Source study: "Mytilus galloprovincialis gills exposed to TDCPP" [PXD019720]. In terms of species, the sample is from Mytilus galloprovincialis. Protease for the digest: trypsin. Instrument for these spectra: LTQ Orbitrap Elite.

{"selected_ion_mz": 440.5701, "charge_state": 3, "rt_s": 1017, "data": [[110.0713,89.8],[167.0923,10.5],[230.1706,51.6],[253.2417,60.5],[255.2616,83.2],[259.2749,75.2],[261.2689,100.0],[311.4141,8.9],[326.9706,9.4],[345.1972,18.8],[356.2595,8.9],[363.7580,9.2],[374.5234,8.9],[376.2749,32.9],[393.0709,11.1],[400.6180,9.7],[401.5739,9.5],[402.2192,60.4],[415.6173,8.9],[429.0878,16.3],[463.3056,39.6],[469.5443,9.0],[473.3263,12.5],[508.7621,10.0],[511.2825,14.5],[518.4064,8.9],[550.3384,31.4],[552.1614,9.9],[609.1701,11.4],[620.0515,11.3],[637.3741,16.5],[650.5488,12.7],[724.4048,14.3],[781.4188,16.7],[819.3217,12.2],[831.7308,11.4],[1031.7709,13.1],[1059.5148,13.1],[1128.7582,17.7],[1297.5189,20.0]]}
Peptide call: (tmt)-DGHGSSSSK(tmt) (prob. 0.99)
Elemental formula: C48[13C]8H92N14[15N]2O20 | Precursor error: +0.1 ppm | Cleavages seen: 8 of 8 | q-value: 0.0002 | From protein: DNA topoisomerase I (MGAL_10B022639, A0A8B6CL61) | Location: 108-116 | Neutral mass: 1318.688 Da | Order not shown by the fragments: none
Peaks accounted for:
- 110.0713: immonium H
- 402.2192: b2
- 230.1706: intact tag
- 463.3056: y2
- 376.2749: y1
- 550.3384: y3
- 345.1972: b1
- 781.4188: y6
- 637.3741: y4
- 511.2825: a3
- 724.4048: y5